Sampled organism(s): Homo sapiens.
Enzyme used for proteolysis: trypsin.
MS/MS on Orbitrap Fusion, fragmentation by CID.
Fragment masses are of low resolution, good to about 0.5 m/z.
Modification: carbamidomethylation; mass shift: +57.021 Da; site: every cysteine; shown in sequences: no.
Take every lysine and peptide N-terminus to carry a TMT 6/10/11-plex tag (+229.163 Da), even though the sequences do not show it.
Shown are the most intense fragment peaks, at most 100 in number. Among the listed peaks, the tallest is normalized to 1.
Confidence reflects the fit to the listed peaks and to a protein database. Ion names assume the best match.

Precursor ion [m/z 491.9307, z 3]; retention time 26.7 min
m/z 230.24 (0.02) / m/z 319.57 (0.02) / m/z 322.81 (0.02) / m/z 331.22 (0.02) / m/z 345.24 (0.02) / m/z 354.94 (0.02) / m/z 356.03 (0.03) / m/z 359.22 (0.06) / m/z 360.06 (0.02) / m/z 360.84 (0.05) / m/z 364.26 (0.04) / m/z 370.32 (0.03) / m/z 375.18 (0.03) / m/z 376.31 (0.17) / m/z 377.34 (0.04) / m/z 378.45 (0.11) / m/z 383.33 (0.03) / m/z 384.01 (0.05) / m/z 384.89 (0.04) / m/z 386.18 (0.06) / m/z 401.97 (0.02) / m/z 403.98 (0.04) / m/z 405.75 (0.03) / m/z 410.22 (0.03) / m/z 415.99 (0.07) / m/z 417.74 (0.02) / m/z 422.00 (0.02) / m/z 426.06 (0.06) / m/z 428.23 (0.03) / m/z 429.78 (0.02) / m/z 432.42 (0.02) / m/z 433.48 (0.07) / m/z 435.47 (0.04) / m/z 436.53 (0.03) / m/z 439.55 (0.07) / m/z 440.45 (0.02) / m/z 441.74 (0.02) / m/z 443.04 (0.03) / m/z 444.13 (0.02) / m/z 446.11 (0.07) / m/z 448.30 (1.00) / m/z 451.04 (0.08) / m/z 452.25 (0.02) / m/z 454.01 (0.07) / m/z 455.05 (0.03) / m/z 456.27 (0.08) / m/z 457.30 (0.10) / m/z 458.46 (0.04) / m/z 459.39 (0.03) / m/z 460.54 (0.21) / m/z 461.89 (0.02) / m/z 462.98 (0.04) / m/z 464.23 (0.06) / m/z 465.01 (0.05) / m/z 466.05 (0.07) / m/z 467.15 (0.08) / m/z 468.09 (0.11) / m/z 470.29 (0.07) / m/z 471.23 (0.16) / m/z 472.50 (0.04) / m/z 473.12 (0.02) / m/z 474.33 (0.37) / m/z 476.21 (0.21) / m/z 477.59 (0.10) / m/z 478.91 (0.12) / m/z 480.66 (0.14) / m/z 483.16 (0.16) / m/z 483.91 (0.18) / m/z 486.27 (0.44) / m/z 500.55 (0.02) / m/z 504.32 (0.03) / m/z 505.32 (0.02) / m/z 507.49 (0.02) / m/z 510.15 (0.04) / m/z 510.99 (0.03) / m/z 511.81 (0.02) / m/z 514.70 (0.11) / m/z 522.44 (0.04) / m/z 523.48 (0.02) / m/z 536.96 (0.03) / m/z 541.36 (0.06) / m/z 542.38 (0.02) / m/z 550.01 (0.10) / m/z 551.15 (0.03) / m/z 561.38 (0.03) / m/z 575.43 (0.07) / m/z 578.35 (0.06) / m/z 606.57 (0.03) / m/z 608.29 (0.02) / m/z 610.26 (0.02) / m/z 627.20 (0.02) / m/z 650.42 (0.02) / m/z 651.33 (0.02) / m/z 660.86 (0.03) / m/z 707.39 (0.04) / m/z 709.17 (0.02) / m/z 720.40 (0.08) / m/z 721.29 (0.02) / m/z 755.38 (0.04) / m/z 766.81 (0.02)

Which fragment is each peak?
y1 = 376.31; y1 iso1 = 377.34; b6²⁺ = 448.30; precursor-H2O³⁺ = 486.27; b7²⁺ = 514.70; b8²⁺ = 550.01; y3 = 578.35; y4 = 707.39

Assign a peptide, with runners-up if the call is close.
SHSPEEMAK [0.90]

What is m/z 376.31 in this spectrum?
That peak, m/z 376.31, is y1: the last residue (K), charge 1+.

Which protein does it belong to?
Protein ABHD13 (ABHD13, Q7L211), residues 321 to 329.

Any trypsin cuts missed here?
It has none.